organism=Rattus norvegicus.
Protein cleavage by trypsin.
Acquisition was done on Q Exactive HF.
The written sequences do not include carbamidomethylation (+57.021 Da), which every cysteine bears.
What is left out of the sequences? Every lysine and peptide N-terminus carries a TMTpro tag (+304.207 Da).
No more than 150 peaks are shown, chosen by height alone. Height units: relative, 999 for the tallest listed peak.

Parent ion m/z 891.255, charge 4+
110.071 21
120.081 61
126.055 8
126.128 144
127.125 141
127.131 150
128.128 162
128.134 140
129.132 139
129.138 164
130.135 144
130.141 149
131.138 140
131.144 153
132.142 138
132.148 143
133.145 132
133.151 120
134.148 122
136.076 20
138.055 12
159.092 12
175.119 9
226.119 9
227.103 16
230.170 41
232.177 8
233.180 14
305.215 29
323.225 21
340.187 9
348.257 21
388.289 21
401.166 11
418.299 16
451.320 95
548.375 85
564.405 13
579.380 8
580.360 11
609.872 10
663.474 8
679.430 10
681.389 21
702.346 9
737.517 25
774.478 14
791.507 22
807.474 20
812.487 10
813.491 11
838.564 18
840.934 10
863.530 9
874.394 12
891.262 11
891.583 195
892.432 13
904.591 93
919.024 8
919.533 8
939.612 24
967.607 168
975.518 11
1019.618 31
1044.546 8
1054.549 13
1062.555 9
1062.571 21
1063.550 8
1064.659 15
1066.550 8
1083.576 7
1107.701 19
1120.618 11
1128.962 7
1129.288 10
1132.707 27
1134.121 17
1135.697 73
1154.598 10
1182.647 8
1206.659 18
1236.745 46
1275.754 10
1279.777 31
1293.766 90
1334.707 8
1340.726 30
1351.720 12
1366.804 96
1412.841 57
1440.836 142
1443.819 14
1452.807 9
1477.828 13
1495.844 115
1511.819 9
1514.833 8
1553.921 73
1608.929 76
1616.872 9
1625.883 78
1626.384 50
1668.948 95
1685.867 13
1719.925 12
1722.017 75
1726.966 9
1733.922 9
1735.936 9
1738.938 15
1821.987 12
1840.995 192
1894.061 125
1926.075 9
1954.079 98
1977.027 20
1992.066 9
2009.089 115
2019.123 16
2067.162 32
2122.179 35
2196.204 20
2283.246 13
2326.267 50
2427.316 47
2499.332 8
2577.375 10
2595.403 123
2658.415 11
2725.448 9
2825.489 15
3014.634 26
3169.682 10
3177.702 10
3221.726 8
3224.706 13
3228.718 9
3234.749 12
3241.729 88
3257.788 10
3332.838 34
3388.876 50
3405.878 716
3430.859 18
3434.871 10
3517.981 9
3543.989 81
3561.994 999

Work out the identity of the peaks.
3561.994 -> p | 1840.995 -> b12 | 967.607 -> b3 | 129.138 -> reporter ion | 128.128 -> reporter ion | 131.144 -> reporter ion | 127.131 -> reporter ion | 130.141 -> reporter ion | 126.128 -> reporter ion | 130.135 -> reporter ion | 132.148 -> reporter ion | 1440.836 -> b8 | 127.125 -> reporter ion | 128.134 -> reporter ion | 131.138 -> reporter ion | 129.132 -> reporter ion | 132.142 -> reporter ion | 133.145 -> reporter ion | 1894.061 -> y14 | 2595.403 -> y21 | 134.148 -> reporter ion | 133.151 -> reporter ion | 2009.089 -> y15 | 1495.844 -> y10 | 1954.079 -> b13 | 1366.804 -> y9 | 1668.948 -> b10 | 451.320 -> y1 | 904.591 -> y5 | 1293.766 -> b7 | 548.375 -> y2 | 1608.929 -> y11 | 1722.017 -> y12 | 1135.697 -> b5 | 1553.921 -> b9 | 120.081 -> F immonium | 1412.841 -> a8 | 2326.267 -> y18 | 2427.316 -> y19 | 1236.745 -> b6 | 2122.179 -> y16 | 2067.162 -> b14 | 1279.777 -> y8 | 1019.618 -> y6 | 305.215 -> tag ion | 1132.707 -> y7 | 3014.634 -> b22 | 737.517 -> b1 | 939.612 -> a3 | 791.507 -> y4 | 2196.204 -> b15 | 1107.701 -> a5 | 1206.659 -> b17-H2O++ | 838.564 -> b2 | 227.103 -> int. EP | 2825.489 -> y23 | 1064.659 -> b4 | 774.478 -> y4-NH3 | 1477.828 -> y10-H2O | 2283.246 -> b16 | 2658.415 -> b19 | 891.262 -> p++++ | 401.166 -> int. IDGD | 1275.754 -> b7-H2O | 2577.375 -> y21-H2O | 609.872 -> b6-H2O++ | 1992.066 -> y15-NH3 | 1926.075 -> a13 | 919.024 -> y13++ | 919.533 -> y13++ iso1

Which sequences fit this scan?
KTEPATGFIDGDLIESFLDISRPK
Estimated probability: 99%

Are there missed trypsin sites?
Yes, 1; the enzyme did not cut after K1.

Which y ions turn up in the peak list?
y1, y2, y4, y5, y6, y7, y8, y9, y10, y11, y12, y13, y14, y15, y16, y18, y19, y21 and y23.

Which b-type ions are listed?
b1, b2, b3, b4, b5, b6, b7, b8, b9, b10, b12, b13, b14, b15, b16, b19 and b22.